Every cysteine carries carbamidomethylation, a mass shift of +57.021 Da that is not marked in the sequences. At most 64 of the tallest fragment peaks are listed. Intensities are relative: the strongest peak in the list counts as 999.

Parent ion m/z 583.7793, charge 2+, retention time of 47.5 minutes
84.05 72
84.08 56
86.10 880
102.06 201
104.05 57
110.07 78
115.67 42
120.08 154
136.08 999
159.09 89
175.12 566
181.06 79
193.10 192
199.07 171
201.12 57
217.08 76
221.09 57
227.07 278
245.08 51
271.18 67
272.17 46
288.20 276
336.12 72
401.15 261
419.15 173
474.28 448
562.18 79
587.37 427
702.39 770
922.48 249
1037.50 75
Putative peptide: EDGYDLWLR, probability 99%
Monoisotopic mass: 1165.5404 Da
Precursor error: +3.1 ppm
Cleavages seen: 7 of 8
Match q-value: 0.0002
Organism: Caulobacter vibrioides
Termini: one end was not made by the enzyme
Order not shown by the fragments: G3-Y4
Matched peaks:
136.08 → imm(Y)
86.10 → imm(L/I)
702.39 → y5
175.12 → y1
474.28 → y3
587.37 → y4
227.07 → b2-H2O
288.20 → y2
922.48 → y7
102.06 → a1
193.10 → int GY-CO
159.09 → imm(W)
562.18 → b5-H2O
217.08 → a2
1037.50 → y8
336.12 → int DGY
84.05 → imm(E-H2O)
271.18 → y2-NH3
221.09 → int GY
245.08 → b2

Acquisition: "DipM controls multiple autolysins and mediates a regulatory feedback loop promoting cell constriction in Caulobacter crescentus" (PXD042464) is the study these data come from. The biological material was derived from Caulobacter vibrioides. Conditions of this sample: strain: NA1000 derivative; material: cells; extract: anti-FLAG co-immunoprecipitation after formaldehyde crosslinking. Proteolysis was carried out with trypsin. MS2 spectra: HCD, acquired on Q Exactive Plus.